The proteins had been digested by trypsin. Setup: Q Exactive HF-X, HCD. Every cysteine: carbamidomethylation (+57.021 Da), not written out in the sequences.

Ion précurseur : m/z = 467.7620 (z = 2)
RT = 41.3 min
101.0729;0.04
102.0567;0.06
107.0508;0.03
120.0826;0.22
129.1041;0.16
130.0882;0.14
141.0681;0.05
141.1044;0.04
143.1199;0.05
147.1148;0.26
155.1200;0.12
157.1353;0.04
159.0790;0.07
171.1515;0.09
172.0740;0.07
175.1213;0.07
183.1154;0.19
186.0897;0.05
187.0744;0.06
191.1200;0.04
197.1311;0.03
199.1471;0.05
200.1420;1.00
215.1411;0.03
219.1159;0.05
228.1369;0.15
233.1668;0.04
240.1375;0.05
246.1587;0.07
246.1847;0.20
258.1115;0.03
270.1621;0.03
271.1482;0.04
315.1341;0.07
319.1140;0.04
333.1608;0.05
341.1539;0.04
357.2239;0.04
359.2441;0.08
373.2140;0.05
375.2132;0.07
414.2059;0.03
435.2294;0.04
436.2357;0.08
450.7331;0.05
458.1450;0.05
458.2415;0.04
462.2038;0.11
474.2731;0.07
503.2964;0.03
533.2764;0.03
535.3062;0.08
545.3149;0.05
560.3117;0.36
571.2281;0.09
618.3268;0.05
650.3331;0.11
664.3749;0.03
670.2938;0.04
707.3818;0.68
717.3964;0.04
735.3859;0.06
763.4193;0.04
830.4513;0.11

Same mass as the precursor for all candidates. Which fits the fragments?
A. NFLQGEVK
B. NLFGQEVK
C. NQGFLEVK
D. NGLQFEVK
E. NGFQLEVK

The peptide is NLFGQEVK (B). Matched b and y ions by option: 3 for A, 5 for B, 2 for C, 3 for D and 3 for E.

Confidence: strong
Peak identities: a2 at 200.14, y6 at 707.38, y5 at 560.31, y1 at 147.11, immonium F at 120.08, y2 at 246.18, y1-18 at 129.10, b2 at 228.14, y1-17 at 130.09, int. FGQE at 462.20, int. GQE at 315.13, immonium E at 102.06, int. GQ at 186.09, int. FGQ at 333.16, immonium Q at 101.07, int. GQEV at 414.21, int. QE at 258.11
Probably mixed in: GNIDVFNR, charge 2, m/z 467.75; its peaks: b2 at 172.07, y1 at 175.12, y3 at 436.24, y4 at 535.31, y5 at 650.33, y6 at 763.42